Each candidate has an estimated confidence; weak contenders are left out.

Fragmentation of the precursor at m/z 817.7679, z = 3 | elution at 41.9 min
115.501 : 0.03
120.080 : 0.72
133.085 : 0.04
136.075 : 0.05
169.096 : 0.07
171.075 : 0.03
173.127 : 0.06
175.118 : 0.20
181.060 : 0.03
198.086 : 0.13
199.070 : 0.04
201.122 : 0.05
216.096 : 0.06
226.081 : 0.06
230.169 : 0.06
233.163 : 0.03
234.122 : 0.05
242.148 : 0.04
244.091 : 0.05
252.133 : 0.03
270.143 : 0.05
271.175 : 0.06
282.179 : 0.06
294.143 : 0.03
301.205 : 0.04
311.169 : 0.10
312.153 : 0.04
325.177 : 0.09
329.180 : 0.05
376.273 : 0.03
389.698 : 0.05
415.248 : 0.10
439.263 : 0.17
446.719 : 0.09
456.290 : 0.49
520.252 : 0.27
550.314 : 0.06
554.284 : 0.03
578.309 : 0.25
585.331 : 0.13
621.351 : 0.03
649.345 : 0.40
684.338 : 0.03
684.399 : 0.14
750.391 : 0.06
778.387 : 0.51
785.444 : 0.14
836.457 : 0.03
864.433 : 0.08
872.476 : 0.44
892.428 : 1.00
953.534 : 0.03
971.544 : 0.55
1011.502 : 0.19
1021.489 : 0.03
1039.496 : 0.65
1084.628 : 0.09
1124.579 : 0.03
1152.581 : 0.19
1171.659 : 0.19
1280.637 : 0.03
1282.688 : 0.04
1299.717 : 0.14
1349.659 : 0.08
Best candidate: (tmt)-ANYAENFIQSIVSTVEPALR (confident, 99%)
Modified residues: a TMT 6/10/11-plex tag on the N-terminus | Elemental formula: C107[13C]4H176N27[15N]O34 | Precursor error: -7.7 ppm | Matched intensity: 89% | Cleavages seen: 17 of 19 | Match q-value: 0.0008 | Precursor neutral mass: 2450.282 Da | Order taken from the database: P17-L19
Fragment annotation: 892.428 is b6, 120.080 is imm F, 1039.496 is b7, 971.544 is y9, 778.387 is b5, 456.290 is y4, 872.476 is y8, 649.345 is b4, 578.309 is b3, 175.118 is y1, 1011.502 is a7, 1152.581 is b8, 1171.659 is y11, 439.263 is y4-NH3, 684.399 is y6, 785.444 is y7, 1299.717 is y12, 198.086 is QS-H2O internal, 585.331 is y5, 311.169 is IQS-H2O internal, 415.248 is b2, 1084.628 is y10, 1349.659 is b10-H2O, 864.433 is a6, 169.096 is PA internal, 750.391 is a5, 271.175 is y2-NH3, 226.081 is EN-H2O internal, 173.127 is SI-CO internal, 230.169 is tag ion, 282.179 is PAL internal, 216.096 is QS internal, 550.314 is a3, 201.122 is SI internal, 244.091 is EN internal, 136.075 is imm Y, 329.180 is IQS internal, 1282.688 is y12-NH3, 242.148 is IQ internal, 301.205 is b1, 1280.637 is b9, 1124.579 is a8, 953.534 is y9-H2O, 1021.489 is b7-H2O, 621.351 is a4

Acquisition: Digest: trypsin. The peptide ions were fragmented by HCD.